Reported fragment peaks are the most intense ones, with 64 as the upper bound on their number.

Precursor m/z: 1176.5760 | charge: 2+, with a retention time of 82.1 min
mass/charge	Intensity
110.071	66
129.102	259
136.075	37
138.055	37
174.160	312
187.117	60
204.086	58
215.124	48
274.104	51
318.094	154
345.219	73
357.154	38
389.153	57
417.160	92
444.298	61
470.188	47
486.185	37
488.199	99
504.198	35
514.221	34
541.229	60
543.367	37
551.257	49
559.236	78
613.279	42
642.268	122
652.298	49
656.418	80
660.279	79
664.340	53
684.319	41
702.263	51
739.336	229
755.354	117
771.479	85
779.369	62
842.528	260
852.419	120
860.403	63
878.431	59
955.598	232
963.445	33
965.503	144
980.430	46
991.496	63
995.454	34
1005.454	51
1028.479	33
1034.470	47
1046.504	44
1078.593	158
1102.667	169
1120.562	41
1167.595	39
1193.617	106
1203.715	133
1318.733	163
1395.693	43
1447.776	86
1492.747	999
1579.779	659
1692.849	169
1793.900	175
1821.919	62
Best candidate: SDDVAATLSPAMDILISSNFER, confident, 99%
Error: +2.5 ppm
Backbone bonds with an ion: 15 of 21
Order taken from the database: S1-D3, S18-R22
Ion assignments: 318.094 b3, 417.160 b4, 470.188 b5-H2O, 488.199 b5, 541.229 b6-H2O, 559.236 b6, 642.268 b7-H2O, 652.298 y5, 660.279 b7, 739.336 y6, 755.354 b8-H2O, 852.419 y7, 860.403 b9, 965.503 y8, 1028.479 b11, 1078.593 y9, 1193.617 y10, 1395.693 y12, 1492.747 y13, 1579.779 y14, 1692.849 y15, 1793.900 y16

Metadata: Digestion of the proteins employed trypsin.